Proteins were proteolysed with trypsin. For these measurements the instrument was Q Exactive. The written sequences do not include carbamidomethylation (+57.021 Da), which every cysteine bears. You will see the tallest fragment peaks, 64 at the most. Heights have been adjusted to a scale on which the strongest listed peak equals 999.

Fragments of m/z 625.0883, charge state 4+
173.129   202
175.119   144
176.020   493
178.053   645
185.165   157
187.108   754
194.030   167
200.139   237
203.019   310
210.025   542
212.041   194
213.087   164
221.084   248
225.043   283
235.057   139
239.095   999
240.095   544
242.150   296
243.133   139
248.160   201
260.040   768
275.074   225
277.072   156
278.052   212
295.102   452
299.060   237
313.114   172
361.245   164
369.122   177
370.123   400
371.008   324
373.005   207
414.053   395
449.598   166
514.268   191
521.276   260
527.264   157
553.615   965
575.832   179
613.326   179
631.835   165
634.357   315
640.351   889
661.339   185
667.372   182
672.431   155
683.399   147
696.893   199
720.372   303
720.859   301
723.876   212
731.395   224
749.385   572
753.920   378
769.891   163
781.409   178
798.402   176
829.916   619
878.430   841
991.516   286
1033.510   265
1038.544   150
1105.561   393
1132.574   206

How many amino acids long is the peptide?
It has 21 residues.

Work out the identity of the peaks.
mz,ion
248.160,y2 +TK
361.245,y3 +L
521.276,y4 +C
634.357,y5 +L
749.385,y6 +D
878.430,y7 +E
991.516,y8 +I
1105.561,y9 +N
242.150,b2 +IQ
613.326,b5 +KEN
575.832,b10++
640.351,b11++ +E
696.893,b12++ +I
753.920,b13++ +N
631.835,b11-NH3++

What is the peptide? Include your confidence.
IQKENPKVVNEINIEDLCLTK (0.99)

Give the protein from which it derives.
CDGSH iron-sulfur domain-containing protein 2 (CISD2, Q8N5K1, Homo sapiens), residues 75 to 95; number of other genes with the same peptide: 1.

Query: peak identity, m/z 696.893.
What appears at m/z 696.893 is b12++, namely the first 12 residues (IQKENPKVVNEI), charge 2+.

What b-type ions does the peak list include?
b2, b5, b10, b11, b12 and b13.